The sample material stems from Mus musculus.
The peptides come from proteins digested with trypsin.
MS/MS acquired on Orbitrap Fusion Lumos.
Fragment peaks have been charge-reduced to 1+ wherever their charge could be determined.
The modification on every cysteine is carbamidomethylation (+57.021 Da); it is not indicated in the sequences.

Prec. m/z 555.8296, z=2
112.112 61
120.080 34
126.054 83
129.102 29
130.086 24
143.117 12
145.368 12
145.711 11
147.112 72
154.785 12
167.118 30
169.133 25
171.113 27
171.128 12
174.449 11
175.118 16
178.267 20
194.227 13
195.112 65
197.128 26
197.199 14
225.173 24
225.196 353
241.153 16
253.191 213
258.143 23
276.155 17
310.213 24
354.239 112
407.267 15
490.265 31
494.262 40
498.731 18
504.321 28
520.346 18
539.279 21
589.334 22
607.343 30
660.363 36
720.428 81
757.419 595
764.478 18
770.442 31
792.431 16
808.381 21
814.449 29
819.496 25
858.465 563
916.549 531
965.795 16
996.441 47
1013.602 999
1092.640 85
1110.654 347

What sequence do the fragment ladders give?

The 2+ precursor ion, m/z 555.8296, has neutral mass 1109.645 Da.

y series, reading in from the C-terminus, initial value water plus a proton (19.018):
y1 147.112: +128.094 = K
y2 276.155: +129.043 = E
y4 494.262: +218.107 = a mass that would fit A + F
y5 607.343: +113.081 = L/I
y6 720.428: +113.085 = L/I
y7 819.496: +99.068 = V
y8 916.549: +97.053 = P
y9 1013.602: +97.053 = P
From the final y ion to the full peptide (MH+): 97.05 = P

b series, read from the N-terminus, starting from a proton (1.007):
b2 195.112: +194.105 = possibly P + P
b ion 504.321: +309.209 = a gap of unknown composition
b ion 764.478: +260.157 = a mass that would fit F + L/I
What is left from the last b ion to MH+ less water: 328.16 = a gap of unknown composition

Joining the ladders at b 764.478 and y 494.262: 147.08 = F
Joining the ladders at b 764.478 and y 276.155: 71.03 = A

The peptide PPPVLIFAEK is the match, with a theoretical mass of 1109.648 Da. The steps do not tell L from I, so the letters chosen there are not shown by the ladders.

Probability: 99%
Ions assigned: 147.112 = y1, 276.155 = y2, 494.262 = y4, 607.343 = y5, 720.428 = y6, 819.496 = y7, 916.549 = y8, 1013.602 = y9, 195.112 = b2, 504.321 = b5, 764.478 = b7, 129.102 = y1-H2O, 130.086 = y1-NH3, 258.143 = y2-H2O, 589.334 = y5-H2O, 167.118 = a2, 1110.654 = prec, 169.133 = internal PV-CO, 197.128 = internal PV, 310.213 = internal PVL, 407.267 = internal PPVL, 520.346 = internal PPVLI, 120.080 = immonium F